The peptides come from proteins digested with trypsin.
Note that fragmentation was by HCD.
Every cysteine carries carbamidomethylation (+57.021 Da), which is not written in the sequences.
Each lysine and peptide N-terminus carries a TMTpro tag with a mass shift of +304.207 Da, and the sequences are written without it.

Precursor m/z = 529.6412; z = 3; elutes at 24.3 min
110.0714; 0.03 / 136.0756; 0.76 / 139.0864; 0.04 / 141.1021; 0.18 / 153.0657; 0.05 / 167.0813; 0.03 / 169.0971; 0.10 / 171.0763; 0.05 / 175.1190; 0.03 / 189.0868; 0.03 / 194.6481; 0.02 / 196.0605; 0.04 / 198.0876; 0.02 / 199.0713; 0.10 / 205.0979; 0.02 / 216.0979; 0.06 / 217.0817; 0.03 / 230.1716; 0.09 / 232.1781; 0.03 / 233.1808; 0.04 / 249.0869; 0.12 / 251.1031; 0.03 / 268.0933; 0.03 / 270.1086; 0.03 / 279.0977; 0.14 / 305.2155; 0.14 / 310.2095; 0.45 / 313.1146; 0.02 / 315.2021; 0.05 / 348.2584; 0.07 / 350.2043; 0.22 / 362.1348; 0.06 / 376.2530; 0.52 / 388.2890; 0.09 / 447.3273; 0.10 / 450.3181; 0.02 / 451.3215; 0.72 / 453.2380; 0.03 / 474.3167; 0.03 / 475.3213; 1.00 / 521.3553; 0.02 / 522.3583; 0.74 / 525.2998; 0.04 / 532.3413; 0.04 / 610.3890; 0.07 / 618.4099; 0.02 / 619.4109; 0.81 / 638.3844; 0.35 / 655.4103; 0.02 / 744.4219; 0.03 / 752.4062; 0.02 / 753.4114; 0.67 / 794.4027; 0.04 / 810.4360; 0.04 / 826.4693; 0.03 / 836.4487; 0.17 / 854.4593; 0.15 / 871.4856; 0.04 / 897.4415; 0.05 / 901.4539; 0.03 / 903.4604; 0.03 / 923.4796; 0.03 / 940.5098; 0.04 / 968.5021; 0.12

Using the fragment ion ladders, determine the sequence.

The precursor at m/z 529.6412 with charge 3+ has a neutral mass of 1585.902 Da.

y ions in order from the C-terminus, measured from water plus a proton (19.018):
y1 451.3215: +432.3037 = K(+304.21)
y2 522.3583: +71.0368 = A
y3 619.4109: +97.0526 = P
Gap between the last y ion and the whole peptide (MH+): 967.50 = residues left unassigned

The b-ion series, read from the N-terminus, with a start of 1.007 (one proton):
b1 376.2530: +375.2457 = A with the terminal +304.21
b2 475.3213: +99.0683 = V
b3 638.3844: +163.0631 = Y
b4 753.4114: +115.0270 = D
b5 854.4593: +101.0479 = T
b6 968.5021: +114.0428 = N
From the final b ion to the whole peptide (MH+ minus water): 600.40 = residues left unassigned

So the match is AVYDTNPAK, and its mass works out to 1585.896 Da.

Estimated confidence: secure, 99%
Identified fragments:
  136.0756 immonium Y
  141.1021 internal PA-CO
  169.0971 internal PA
  189.0868 internal DT-CO
  198.0876 internal TN-H2O
  199.0713 internal DT-H2O
  216.0979 internal TN
  217.0817 internal DT
  251.1031 internal YD-CO
  279.0977 internal YD
  305.2155 cleaved tag
  310.2095 y_3++
  348.2584 a_1+
  376.2530 b_1+
  447.3273 a_2+
  451.3215 y_1+
  475.3213 b_2+
  522.3583 y_2+
  610.3890 a_3+
  619.4109 y_3+
  638.3844 b_3+
  753.4114 b_4+
  826.4693 a_5+
  836.4487 b_5-H2O+
  854.4593 b_5+
  940.5098 a_6+
  968.5021 b_6+